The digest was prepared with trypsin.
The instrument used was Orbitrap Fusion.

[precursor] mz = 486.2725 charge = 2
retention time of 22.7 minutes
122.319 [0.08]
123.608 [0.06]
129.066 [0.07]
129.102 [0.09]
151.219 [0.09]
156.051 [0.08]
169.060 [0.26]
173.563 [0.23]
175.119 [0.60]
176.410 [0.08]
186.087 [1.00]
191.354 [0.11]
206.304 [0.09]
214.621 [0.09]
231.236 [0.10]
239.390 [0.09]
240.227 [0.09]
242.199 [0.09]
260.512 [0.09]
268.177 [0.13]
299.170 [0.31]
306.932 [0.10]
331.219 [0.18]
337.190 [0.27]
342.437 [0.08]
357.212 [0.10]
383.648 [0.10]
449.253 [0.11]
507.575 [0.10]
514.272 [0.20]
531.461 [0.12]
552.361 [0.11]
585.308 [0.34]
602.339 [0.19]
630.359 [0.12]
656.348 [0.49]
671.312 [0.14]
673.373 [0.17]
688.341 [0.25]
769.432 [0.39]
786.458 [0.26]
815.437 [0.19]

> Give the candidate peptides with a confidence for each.
1) GQLAAAERR [99%]

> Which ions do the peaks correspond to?
- 169.06: b2-NH3
- 175.12: y1
- 186.09: b2
- 299.17: b3
- 331.22: y2
- 337.19: y6 2+
- 449.25: y8-NH3 2+
- 514.27: y4-NH3
- 585.31: y5-NH3
- 602.34: y5
- 656.35: y6-NH3
- 673.37: y6
- 769.43: y7-NH3
- 786.46: y7

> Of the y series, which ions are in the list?
y1, y2, y5, y6 and y7.

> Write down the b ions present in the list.
b2 and b3.

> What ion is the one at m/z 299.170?
The signal at m/z 299.170 corresponds to b3, namely the first 3 residues (GQL), charge 1+.

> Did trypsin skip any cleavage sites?
After R8; 1 in total.